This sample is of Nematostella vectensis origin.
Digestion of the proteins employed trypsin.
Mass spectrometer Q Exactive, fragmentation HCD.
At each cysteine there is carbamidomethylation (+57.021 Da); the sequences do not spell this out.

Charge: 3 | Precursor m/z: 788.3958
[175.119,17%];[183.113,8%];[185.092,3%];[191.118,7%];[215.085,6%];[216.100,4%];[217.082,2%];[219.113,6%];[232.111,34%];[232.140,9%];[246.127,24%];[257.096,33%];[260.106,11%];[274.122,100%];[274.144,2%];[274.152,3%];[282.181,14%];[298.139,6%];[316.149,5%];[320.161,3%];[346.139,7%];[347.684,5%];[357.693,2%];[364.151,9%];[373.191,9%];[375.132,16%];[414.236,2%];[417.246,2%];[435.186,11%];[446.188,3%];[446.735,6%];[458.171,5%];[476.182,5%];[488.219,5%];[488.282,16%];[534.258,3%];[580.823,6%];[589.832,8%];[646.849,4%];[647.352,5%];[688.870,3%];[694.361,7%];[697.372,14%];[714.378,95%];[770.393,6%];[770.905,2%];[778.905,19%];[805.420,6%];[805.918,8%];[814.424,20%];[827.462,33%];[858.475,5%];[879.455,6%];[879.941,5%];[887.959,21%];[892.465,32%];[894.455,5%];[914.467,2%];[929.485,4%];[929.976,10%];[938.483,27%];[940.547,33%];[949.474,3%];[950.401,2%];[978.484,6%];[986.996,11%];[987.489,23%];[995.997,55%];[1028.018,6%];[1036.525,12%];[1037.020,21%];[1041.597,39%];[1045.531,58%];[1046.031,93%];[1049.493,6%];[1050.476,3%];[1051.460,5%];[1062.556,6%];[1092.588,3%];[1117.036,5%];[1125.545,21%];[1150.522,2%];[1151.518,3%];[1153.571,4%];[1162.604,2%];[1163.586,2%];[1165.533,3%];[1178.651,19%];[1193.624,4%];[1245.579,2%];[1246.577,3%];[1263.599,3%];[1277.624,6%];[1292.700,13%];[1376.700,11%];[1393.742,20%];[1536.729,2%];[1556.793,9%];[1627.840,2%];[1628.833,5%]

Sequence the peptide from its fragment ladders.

Given a precursor m/z of 788.3958 and a charge of 3+, the neutral mass equals 2362.166 Da.

y series, reading in from the C-terminus, initial value water plus a proton (19.018):
y1 175.119: +156.101 = R
y3 417.246: +242.127 = maybe E + L/I, or K + N; order not shown
y4 488.282: +71.036 = A
y6 714.378: +226.096 = maybe E + P; order not shown
y7 827.462: +113.084 = L/I
y8 940.547: +113.085 = L/I
y9 1041.597: +101.050 = T
y10 1178.651: +137.054 = H
y11 1292.700: +114.049 = N
y12 1393.742: +101.042 = T
y13 1556.793: +163.051 = Y
y14 1627.840: +71.047 = A
What remains between the final y ion and the whole peptide (MH+)? 735.33 = an open gap

b ions read from the N-terminal end; the starting point is a proton (1.007):
b2 274.122: +273.115 = maybe C(+57.02) + L/I, or S + W; order not shown
b3 373.191: +99.069 = V
b4 488.219: +115.028 = D
b(n) 1536.729: +1048.510 = an open gap

Joining the ladders at b 488.219 and y 1627.840: 248.12 = maybe F + T; order not shown

Partial sequence: [gap 273.115]VD[gap 248.12]AYTNHTLL[gap 226.096]A[gap 242.127]R. L stands for leucine or isoleucine, which have the same mass.

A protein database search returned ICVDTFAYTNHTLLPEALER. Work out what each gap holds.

IC[+57.0215] accounts for the 273.115 gap (calc. 273.115).
TF accounts for the 248.12 gap (calc. 248.116).
PE accounts for the 226.096 gap (calc. 226.095).
LE accounts for the 242.127 gap (calc. 242.127).
Calculated mass 2362.163 Da; observed 2362.166 Da.

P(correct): 99%
Fragment matches: 175.12 [y1], 191.12 [internal FA-CO], 216.10 [internal TN], 217.08 [internal DT], 219.11 [internal FA], 232.11 [internal CV-CO], 246.13 [a2], 260.11 [internal CV], 274.12 [b2], 298.14 [internal PEA], 316.15 [internal VDT], 320.16 [internal TFA], 346.14 [internal DTF-H2O], 357.69 [y6(2+)], 364.15 [internal DTF], 373.19 [b3], 375.13 [internal CVD], 414.24 [y7(2+)], 417.25 [y3], 435.19 [internal DTFA], 476.18 [internal CVDT], 488.22 [b4], 488.28 [y4], 580.82 [y10-H2O(2+)], 589.83 [y10(2+)], 646.85 [y11(2+)], 647.35 [y11(2+)+i], 697.37 [y12(2+)], 714.38 [y6], 770.39 [y13-NH3(2+)], 778.91 [y13(2+)], 805.42 [y14-H2O(2+)], 805.92 [y14-NH3(2+)], 814.42 [y14(2+)], 827.46 [y7], 879.46 [y15-NH3(2+)], 887.96 [y15(2+)], 929.49 [y16-H2O(2+)], 929.98 [y16-NH3(2+)], 938.48 [y16(2+)], 940.55 [y8], 987.00 [y17-H2O(2+)], 987.49 [y17-NH3(2+)], 996.00 [y17(2+)], 1036.53 [y18-H2O(2+)], 1037.02 [y18-NH3(2+)], 1041.60 [y9], 1045.53 [y18(2+)], 1046.03 [y18(2+)+i], 1117.04 [y19-NH3(2+)], 1125.55 [y19(2+)], 1178.65 [y10], 1292.70 [y11], 1393.74 [y12], 1536.73 [b13], 1556.79 [y13], 1627.84 [y14]